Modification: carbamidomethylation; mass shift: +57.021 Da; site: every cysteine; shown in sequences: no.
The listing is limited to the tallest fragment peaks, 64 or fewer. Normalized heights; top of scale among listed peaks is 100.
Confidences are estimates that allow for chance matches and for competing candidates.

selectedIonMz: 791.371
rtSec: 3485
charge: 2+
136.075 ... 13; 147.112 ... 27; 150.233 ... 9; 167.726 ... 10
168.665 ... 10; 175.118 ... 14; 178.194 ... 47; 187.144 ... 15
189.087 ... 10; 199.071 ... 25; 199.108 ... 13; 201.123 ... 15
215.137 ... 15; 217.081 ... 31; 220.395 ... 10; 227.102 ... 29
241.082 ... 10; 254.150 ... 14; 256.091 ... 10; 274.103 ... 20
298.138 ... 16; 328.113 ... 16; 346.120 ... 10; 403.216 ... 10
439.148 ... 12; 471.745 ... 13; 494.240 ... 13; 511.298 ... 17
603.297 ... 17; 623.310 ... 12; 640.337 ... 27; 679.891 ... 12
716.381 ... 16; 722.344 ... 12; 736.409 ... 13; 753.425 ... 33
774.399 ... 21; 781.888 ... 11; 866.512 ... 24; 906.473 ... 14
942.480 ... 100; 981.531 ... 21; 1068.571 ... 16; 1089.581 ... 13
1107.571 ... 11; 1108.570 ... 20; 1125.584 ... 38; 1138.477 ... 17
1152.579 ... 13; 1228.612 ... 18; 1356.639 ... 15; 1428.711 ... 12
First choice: (pyro)-QESEGSDLLENHIK
Match confidence: almost certain, 99%
Modifications: cyclisation to pyroglutamate on the N-terminus; Elemental formula: C66H104N18O27; Calculated mass: 1580.7318 Da; Cleavages seen: 10 of 13; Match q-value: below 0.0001; Protein: Intermembrane lipid transfer protein VPS13C (VPS13C, Q709C8)
Peaks accounted for: y10+ = 1125.58 | y6+ = 753.43 | y1+ = 147.11 | y5+ = 640.34 | y7+ = 866.51 | y8+ = 981.53 | internal SEG = 274.10 | y10-NH3+ = 1108.57 | y4+ = 511.30 | y9+ = 1068.57 | b3+ = 328.11 | y6-NH3+ = 736.41 | y5-NH3+ = 623.31 | b4-H2O+ = 439.15 | y10-H2O+ = 1107.57 | b2+ = 241.08 | internal SEG-H2O = 256.09

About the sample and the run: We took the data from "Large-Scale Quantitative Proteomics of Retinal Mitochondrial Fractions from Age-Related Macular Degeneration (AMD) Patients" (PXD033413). Source species: Homo sapiens. The sample: material: retinal pigment epithelium, organelle-enriched fraction; clinical group: early AMD (Minnesota Grading System stage 2). The protease here was trypsin. MS instrument: Orbitrap Fusion Lumos.